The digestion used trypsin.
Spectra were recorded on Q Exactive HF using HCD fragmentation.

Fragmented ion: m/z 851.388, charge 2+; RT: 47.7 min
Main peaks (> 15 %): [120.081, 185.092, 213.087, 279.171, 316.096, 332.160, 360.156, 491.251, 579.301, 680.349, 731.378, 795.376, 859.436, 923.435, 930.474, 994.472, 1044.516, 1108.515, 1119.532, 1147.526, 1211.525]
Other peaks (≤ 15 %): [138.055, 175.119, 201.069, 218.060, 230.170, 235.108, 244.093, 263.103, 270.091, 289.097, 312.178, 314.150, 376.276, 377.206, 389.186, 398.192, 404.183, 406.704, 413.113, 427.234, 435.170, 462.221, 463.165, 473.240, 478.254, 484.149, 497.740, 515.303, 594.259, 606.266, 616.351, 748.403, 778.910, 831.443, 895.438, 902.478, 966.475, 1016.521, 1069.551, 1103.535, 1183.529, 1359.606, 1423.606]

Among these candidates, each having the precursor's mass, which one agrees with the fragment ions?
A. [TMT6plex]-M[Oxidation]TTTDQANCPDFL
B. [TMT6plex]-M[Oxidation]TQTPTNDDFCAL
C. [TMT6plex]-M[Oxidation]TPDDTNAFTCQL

A: [TMT6plex]-M[Oxidation]TTTDQANCPDFL. Compare the matched b and y ions: 13 for A, 2 for B and 2 for C.

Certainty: 99%
Peak labels: 120.081 immonium F, 230.170 intact tag, 279.171 y2, 289.097 internal ANC, 316.096 internal CPD, 360.156 internal PDF, 377.206 b1, 463.165 internal CPDF, 473.240 y4-H2O, 478.254 b2, 491.251 y4, 515.303 b3-CH4SO, 579.301 b3, 594.259 y5, 616.351 b4-CH4SO, 680.349 b4, 731.378 b5-CH4SO, 795.376 b5, 859.436 b6-CH4SO, 895.438 a6, 923.435 b6, 930.474 b7-CH4SO, 966.475 a7, 994.472 b7, 1044.516 b8-CH4SO, 1108.515 b8, 1147.526 b9-CH4SO, 1183.529 a9, 1211.525 b9, 1359.606 b11-CH4SO, 1423.606 b11